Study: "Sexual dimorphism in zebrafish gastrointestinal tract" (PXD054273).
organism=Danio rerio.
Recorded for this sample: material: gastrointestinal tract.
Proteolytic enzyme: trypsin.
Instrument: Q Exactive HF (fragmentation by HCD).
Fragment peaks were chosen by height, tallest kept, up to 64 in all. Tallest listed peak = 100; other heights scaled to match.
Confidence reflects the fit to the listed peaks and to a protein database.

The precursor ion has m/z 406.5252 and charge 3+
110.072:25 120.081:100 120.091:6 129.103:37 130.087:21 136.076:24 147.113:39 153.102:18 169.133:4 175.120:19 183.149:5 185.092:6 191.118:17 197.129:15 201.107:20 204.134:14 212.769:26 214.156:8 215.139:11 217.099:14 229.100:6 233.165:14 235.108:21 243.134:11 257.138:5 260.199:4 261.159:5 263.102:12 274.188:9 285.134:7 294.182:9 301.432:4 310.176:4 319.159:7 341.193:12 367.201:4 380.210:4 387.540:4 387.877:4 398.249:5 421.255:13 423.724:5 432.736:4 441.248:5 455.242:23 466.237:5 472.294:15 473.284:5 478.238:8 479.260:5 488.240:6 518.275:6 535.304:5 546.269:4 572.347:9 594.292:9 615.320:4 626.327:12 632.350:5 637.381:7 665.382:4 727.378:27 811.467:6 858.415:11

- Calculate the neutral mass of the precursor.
  Subtract 1.00728 from the m/z and multiply the result by 3: 1216.554 Da.

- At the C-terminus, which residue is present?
  Lysine, i.e. K.

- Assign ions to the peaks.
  {"y(1)": 147.11, "y(2)": 204.13, "y(3)": 341.19, "y(6)": 626.33, "y(7)": 727.38, "y(8)": 858.42, "y(9)++": 478.24, "y(9)+++": 319.16, "b(2)": 263.10, "y(1)-H2O": 129.10, "y(1)-NH3": 130.09, "a(2)": 235.11, "imm(H)": 110.07, "imm(F)": 120.08}

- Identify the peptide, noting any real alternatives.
  FDPMTGEVHGK
Probability correct: 0.99